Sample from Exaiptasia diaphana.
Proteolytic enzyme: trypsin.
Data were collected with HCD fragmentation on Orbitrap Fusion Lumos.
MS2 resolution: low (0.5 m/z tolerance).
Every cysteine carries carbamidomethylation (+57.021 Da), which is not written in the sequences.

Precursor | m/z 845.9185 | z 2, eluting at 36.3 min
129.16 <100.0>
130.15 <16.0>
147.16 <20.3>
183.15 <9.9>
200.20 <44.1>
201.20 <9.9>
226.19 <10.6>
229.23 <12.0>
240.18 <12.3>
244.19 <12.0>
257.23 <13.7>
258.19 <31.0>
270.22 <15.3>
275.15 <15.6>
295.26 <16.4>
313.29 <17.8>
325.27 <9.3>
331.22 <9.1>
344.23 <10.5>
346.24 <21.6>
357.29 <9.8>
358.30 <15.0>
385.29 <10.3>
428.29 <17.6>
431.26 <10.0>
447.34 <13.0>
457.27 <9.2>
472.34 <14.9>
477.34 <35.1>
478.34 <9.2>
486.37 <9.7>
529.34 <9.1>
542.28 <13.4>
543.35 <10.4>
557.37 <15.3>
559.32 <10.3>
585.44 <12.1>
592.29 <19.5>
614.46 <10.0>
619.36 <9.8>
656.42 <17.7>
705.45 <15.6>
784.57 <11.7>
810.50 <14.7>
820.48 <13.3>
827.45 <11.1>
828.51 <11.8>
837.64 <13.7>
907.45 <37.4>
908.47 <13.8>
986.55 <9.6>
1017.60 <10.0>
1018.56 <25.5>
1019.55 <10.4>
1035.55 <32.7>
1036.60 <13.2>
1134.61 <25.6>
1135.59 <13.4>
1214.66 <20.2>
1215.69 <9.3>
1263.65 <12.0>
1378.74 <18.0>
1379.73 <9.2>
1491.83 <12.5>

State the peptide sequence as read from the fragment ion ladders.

With a charge of 2+, the precursor at m/z 845.9185 amounts to 1689.822 Da as a neutral molecule.

Reading the y ions from the C-terminus, with water plus a proton (19.018) as the start:
y1 147.16: +128.14 = K/Q
y2 275.15: +127.99 = K/Q
y3 346.24: +71.09 = A
y4 477.34: +131.10 = M
y5 592.29: +114.95 = D
y6 705.45: +113.16 = L/I
y7 820.48: +115.03 = D
y8 907.45: +86.97 = S
y9 1035.55: +128.10 = K/Q
y10 1134.61: +99.06 = V
y11 1263.65: +129.04 = E
y12 1378.74: +115.09 = D
y13 1491.83: +113.09 = L/I
Going from the last y ion to the whole peptide (MH+): 199.00 = maybe A + K/Q; order not shown

b-ion ladder, read starting at the N-terminus, from a single proton (1.007):
b2 200.20: +199.19 = maybe A + K/Q; order not shown
b3 313.29: +113.09 = L/I
b4 428.29: +115.00 = D
b5 557.37: +129.08 = E
b6 656.42: +99.05 = V
b7 784.57: +128.15 = K/Q
b9 986.55: +201.98 = maybe A + M, or D + S, or T + T; order not shown
b11 1214.66: +228.11 = maybe D + L/I, or E + V, or M + P, or N + N; order not shown

From these steps alone: [199.19]LDEV(K/Q)SDLDMA(K/Q)(K/Q). L = Leu or Ile.

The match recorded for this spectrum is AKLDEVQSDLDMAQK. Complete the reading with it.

199.19 = AK (calculated 199.132)
Its calculated mass is 1689.824 Da, and the precursor gives 1689.822.

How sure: 99%
Identified fragments: 147.16 is y1+; 275.15 is y2+; 346.24 is y3+; 477.34 is y4+; 592.29 is y5+; 705.45 is y6+; 820.48 is y7+; 907.45 is y8+; 1035.55 is y9+; 1134.61 is y10+; 1263.65 is y11+; 1378.74 is y12+; 1491.83 is y13+; 810.50 is y14++; 200.20 is b2+; 313.29 is b3+; 428.29 is b4+; 557.37 is b5+; 656.42 is b6+; 784.57 is b7+; 986.55 is b9+; 1214.66 is b11+; 129.16 is y1-H2O+; 257.23 is y2-H2O+; 258.19 is y2-NH3+; 183.15 is b2-NH3+; 295.26 is b3-H2O+; 529.34 is a5+; 478.34 is y4+ M+1; 908.47 is y8+ M+1; 1036.60 is y9+ M+1; 1135.59 is y10+ M+1; 1215.69 is b11+ M+1; 1379.73 is y12+ M+1